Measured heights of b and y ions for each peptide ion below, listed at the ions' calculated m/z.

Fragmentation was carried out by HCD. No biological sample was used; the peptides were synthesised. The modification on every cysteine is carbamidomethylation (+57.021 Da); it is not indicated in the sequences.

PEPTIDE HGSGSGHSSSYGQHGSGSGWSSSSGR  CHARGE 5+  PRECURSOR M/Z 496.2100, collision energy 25
175.119 4 y1
195.088 5 b2
232.140 6 y2
247.122 9 y5(2+)
290.638 12 y6(2+)
310.630 18 b7(2+)
319.172 26 y3
354.146 10 b8(2+)
383.678 3 y7(2+)
406.204 62 y4
441.178 3 b10(2+)
475.196 13 b15(3+)
483.195 5 b6
493.237 77 y5
523.214 12 b17(3+)
552.224 17 b18(3+)
561.908 3 y17(3+)
571.232 100 b19(3+)
580.269 56 y6
615.250 10 b13(2+)
620.254 5 b7
633.258 24 b20(3+)
662.269 6 b21(3+)
856.344 19 b19(2+)

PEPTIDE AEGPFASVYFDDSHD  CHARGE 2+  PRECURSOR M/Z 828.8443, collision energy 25
201.087 9 b2
258.108 9 b3
271.104 10 y2
358.136 12 y3
473.163 9 y4
502.230 10 b5
573.267 28 b6
588.190 20 y5
660.299 7 b7
700.294 58 y12(2+)
728.804 71 y13(2+)
735.258 26 y6
759.367 9 b8
898.321 83 y7
997.390 33 y8
1069.499 4 b10
1084.422 100 y9
1155.459 40 y10
1302.527 10 y11
1456.602 8 y13

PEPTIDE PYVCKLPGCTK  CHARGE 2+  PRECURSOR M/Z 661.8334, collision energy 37
147.113 7 y1
248.160 7 y2
261.123 51 b2
360.192 8 b3
402.226 7 y7(2+)
408.191 7 y3
465.213 10 y4
482.241 3 y8(2+)
520.222 3 b4
531.775 2 y9(2+)
562.265 100 y5
613.307 4 y10(2+)
648.317 4 b5
675.349 22 y6
761.401 4 b6
803.444 8 y7
963.475 16 y8
1062.543 10 y9
1225.607 3 y10

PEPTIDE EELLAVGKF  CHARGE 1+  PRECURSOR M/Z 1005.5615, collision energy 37
259.092 100 b2
294.181 13 y2
351.203 18 y3
372.177 62 b3
450.271 6 y4
485.261 10 b4
521.308 3 y5
556.298 4 b5